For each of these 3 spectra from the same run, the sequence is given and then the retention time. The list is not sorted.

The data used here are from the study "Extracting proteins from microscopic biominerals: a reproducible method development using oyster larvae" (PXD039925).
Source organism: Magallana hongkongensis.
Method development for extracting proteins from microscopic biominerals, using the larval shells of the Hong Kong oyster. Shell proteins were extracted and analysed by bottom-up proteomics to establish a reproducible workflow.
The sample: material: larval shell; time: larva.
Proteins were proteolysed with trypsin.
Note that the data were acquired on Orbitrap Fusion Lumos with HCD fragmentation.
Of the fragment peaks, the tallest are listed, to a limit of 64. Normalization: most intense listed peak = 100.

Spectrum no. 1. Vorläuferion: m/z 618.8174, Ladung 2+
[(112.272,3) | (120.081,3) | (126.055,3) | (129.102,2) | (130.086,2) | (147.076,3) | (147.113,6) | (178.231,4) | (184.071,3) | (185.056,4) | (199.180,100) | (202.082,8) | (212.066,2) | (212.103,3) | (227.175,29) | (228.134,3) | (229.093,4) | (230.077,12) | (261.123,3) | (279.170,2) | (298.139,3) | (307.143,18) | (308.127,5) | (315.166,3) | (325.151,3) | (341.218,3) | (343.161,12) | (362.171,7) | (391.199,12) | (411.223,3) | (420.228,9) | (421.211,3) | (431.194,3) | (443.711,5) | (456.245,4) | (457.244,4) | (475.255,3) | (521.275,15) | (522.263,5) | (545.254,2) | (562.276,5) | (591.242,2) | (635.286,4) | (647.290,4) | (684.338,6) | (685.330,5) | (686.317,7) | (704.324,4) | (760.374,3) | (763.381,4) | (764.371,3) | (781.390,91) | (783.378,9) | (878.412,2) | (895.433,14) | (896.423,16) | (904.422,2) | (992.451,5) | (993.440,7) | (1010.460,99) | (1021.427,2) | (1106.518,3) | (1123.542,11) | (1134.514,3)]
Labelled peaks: 147.113 (y1); 307.143 (y2); 420.228 (y3); 521.275 (y4); 684.338 (y5); 781.390 (y6); 391.199 (y6 2+); 896.423 (y7); 1010.460 (y8); 1123.542 (y9); 562.276 (y9 2+); 227.175 (b2); 341.218 (b3); 456.245 (b4); 129.102 (y1-H2O); 130.086 (y1-NH3); 763.381 (y6-H2O); 764.371 (y6-NH3); 878.412 (y7-H2O); 992.451 (y8-H2O); 993.440 (y8-NH3); 1106.518 (y9-NH3); 199.180 (a2); 202.082 (internal-NN[+0.9840]-CO); 228.134 (internal-LN); 230.077 (internal-NN[+0.9840]); 261.123 (internal-PY); 343.161 (internal-LNN[+0.9840]); 362.171 (internal-PYT); 475.255 (internal-PYTL); 635.286 (internal-PYTLC[+57.0215])
Peptide call: LLNN[+0.9840]PYTLC[+57.0215]K
Assignment confidence: 90%
Also possible: LLN[+0.9840]NPYTLC[+57.0215]K (confidence 5%)
tR = 47.4 min

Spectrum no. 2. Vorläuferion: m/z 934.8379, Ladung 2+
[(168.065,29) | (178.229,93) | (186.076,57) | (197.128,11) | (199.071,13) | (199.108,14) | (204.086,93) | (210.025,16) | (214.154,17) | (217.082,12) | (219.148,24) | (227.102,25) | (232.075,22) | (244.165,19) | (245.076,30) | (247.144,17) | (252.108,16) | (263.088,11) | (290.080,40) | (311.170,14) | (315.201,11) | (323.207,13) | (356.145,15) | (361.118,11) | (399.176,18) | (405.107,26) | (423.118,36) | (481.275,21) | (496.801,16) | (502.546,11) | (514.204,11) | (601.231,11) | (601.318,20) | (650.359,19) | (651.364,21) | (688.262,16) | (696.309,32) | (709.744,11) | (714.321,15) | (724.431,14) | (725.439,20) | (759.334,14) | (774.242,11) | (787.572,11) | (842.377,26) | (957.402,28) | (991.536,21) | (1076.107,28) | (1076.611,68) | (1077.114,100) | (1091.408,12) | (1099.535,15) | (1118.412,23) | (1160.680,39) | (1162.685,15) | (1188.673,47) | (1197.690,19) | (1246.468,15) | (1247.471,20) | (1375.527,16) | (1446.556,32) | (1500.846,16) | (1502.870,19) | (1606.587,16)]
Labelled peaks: 263.088 (y2); 423.118 (y3); 252.108 (b2); 399.176 (b3); 514.204 (b4); 601.231 (b5); 714.321 (b6); 842.377 (b7); 957.402 (b8); 1246.468 (b10); 1375.527 (b11); 688.262 (b11 2+); 1446.556 (b12); 1606.587 (b13); 245.076 (y2-H2O); 405.107 (y3-H2O); 696.309 (b6-H2O); 361.118 (internal-EAC[+57.0215]); 1247.471 (b10 isotope)
Peptide call: NHFDSLQDC[+57.0215]Q[+0.9840]EAC[+57.0215]ED
Assignment confidence: 98%
tR = 37.5 min

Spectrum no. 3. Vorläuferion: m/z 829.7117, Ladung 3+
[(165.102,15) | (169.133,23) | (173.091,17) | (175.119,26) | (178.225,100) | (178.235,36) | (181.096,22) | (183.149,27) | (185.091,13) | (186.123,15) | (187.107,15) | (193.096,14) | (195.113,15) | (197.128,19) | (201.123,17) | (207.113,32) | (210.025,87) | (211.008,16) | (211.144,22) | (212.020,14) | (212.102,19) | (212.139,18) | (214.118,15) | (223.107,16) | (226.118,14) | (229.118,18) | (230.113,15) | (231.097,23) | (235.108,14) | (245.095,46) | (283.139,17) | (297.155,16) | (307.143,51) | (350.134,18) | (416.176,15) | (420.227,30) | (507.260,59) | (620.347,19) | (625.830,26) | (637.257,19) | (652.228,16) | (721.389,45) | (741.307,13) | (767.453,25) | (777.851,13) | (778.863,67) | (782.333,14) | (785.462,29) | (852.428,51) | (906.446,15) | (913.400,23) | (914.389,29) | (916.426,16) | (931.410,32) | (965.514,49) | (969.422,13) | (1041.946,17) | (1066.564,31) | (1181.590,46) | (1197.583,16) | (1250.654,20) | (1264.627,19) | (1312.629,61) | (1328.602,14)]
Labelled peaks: 307.143 (y2); 420.227 (y3); 507.260 (y4); 620.347 (y5); 721.389 (y6); 852.428 (y7); 965.514 (y8); 1066.564 (y9); 1181.590 (y10); 1312.629 (y11); 778.863 (y13 2+); 173.091 (b2); 416.176 (b4); 931.410 (b9); 283.139 (b3-H2O); 913.400 (b9-H2O); 914.389 (b9-NH3)
Peptide call: ATQDNTSVNPM[+15.9949]MN[+0.9840]TLMTLSLC[+57.0215]K
Assignment confidence: 90%
Also possible: ATQDNTSVNPMM[+15.9949]N[+0.9840]TLMTLSLC[+57.0215]K (confidence 5%)
tR = 81.3 min